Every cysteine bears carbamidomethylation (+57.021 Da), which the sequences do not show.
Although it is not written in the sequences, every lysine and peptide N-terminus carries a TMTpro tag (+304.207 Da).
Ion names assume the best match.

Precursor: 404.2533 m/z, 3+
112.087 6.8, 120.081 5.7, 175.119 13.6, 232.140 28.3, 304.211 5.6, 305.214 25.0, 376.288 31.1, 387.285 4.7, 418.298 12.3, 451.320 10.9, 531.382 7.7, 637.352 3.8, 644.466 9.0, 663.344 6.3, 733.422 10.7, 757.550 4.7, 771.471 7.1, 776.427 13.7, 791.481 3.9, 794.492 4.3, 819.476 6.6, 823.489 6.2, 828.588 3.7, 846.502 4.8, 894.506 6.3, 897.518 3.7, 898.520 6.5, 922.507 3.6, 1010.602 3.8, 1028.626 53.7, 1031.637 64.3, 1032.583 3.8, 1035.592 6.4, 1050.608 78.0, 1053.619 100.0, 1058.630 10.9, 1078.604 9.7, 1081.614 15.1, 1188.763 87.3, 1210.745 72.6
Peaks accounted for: {"y1 +R": 175.12, "y2 +G": 232.14, "b1 +I": 418.30, "b2 +I": 531.38, "b3 +L": 644.47, "b4 +L": 757.55, "b5 +A": 828.59, "y6-NH3": 663.34, "y7-NH3": 776.43, "p": 1210.75, "immonium R-NH3": 112.09, "tag ion": 305.21}
Candidates:
#1 IILLAEGR and a sodium ion in place of a proton (+21.982 Da), position not fixed by the fragments - uncertain
Observed mass: 1209.738 Da

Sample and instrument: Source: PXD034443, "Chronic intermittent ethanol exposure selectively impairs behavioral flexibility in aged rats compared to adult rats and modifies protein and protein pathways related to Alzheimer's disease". The sample originates from Rattus norvegicus. Experimental condition: material: hippocampus; time: aged (70 weeks old at start); tmt mix: ethanol gavage and water gavage rats; fraction: 14. Digest: trypsin. Acquisition instrument: Q Exactive HF.